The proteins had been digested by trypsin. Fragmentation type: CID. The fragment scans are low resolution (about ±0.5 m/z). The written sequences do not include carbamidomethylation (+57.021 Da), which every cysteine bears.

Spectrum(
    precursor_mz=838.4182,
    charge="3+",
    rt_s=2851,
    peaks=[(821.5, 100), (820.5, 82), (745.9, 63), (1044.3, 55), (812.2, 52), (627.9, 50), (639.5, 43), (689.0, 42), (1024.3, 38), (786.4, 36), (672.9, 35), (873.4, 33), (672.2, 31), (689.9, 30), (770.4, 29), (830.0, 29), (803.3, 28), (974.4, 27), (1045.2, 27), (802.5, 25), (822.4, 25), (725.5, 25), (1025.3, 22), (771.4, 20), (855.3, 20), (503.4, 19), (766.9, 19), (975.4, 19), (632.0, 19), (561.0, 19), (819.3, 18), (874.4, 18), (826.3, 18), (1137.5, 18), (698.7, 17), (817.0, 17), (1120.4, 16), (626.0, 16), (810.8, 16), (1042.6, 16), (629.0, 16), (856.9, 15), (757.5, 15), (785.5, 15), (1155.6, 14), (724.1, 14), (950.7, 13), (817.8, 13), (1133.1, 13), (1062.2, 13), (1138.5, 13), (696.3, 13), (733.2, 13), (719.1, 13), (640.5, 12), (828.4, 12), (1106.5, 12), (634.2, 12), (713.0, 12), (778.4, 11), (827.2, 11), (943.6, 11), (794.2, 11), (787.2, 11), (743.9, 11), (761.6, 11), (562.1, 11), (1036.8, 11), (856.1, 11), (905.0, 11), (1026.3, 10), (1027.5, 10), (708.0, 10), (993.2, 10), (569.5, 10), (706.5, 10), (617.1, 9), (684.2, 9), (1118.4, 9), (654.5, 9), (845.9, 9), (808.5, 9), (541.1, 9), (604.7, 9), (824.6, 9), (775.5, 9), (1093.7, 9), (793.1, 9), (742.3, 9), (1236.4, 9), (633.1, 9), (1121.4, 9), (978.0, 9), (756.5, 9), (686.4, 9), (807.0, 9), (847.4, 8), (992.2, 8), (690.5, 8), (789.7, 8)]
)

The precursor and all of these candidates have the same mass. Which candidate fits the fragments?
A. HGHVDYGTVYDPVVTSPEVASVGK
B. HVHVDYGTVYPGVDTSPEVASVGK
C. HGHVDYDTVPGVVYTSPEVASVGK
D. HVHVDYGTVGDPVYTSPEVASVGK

C, sequence HGHVDYDTVPGVVYTSPEVASVGK.

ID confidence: confident, 99%
Annotated peaks: b12(2+) = 639.5 | b13(2+) = 689.0 | y15(2+) = 745.9 | b14(2+) = 770.4 | y8 = 786.4 | y8 iso1 = 787.2 | b15(2+) = 820.5 | y9 = 873.4 | y9 iso1 = 874.4 | y10 = 974.4 | y10 iso1 = 975.4 | b9 = 1024.3 | b9 iso1 = 1025.3 | y11 = 1137.5 | y11 iso1 = 1138.5 | b22(2+) = 1155.6 | y12 = 1236.4